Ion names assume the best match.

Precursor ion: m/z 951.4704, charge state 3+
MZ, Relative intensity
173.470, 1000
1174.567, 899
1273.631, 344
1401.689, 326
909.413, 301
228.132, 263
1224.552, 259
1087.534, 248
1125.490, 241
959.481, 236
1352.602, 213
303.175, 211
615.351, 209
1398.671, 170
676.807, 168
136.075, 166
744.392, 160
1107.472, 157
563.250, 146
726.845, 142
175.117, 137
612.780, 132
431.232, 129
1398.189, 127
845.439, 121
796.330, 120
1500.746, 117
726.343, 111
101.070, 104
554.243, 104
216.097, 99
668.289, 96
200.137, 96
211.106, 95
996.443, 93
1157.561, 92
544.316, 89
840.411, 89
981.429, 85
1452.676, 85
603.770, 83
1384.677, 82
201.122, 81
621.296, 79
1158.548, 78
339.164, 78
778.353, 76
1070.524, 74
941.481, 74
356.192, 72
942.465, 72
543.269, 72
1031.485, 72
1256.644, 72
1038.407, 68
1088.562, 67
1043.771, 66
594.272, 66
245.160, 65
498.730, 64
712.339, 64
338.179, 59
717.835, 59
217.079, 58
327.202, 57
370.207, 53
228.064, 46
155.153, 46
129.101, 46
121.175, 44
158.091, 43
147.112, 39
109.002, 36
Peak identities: 175.117 y1 +R, 303.175 y3 +GA, 431.232 y4 +Q, 544.316 y5 +L, 615.351 y6 +A, 744.392 y7 +E, 845.439 y8 +T, 959.481 y9 +N, 1087.534 y10 +Q, 1174.567 y11 +S, 1273.631 y12 +V, 1401.689 y13 +Q, 796.330 b6, 909.413 b7 +I, 996.443 b8 +S, 498.730 b8++, 1125.490 b9 +E, 563.250 b9++, 1224.552 b10 +V, 612.780 b10++, 1352.602 b11 +Q, 676.807 b11++, 726.343 b12++ +V, 158.091 y1-NH3, 942.465 y9-NH3, 1384.677 y13-NH3, 1107.472 b9-H2O, 554.243 b9-H2O++, 603.770 b10-H2O++, 668.289 b11-NH3++, 717.835 b12-NH3++, 200.137 internal-VQ-CO, 201.122 internal-IS, 216.097 internal-SQ, 217.079 internal-ES, 228.132 internal-VQ, 327.202 internal-VQV, 356.192 internal-QVQ, 370.207 internal-ALQG, 101.070 immonium Q, 726.845 b12++ iso1
Match: AWH[Carbamidomethyl]ESQISEVQVQVSQNTEALQGAR
Match confidence: 35%
Also possible: [Carbamidomethyl]-AWHESQISEVQVQVSQNTEALQGAR, probability 25%; AWHE[Carbamidomethyl]SQISEVQVQVSQNTEALQGAR, probability 5%
The fragments leave the site open.
Measured neutral mass: 2851.389 Da

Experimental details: Taxon: Labeo rohita. SDS lysis, FASP trypsin digestion, C18 tip cleanup; 1 ug peptides on Easy-nLC 1200 with Orbitrap Fusion, 120 min gradient, DDA, label-free quantification. The protease here was trypsin. Peptides were fragmented with HCD and the spectra were recorded on Orbitrap Fusion.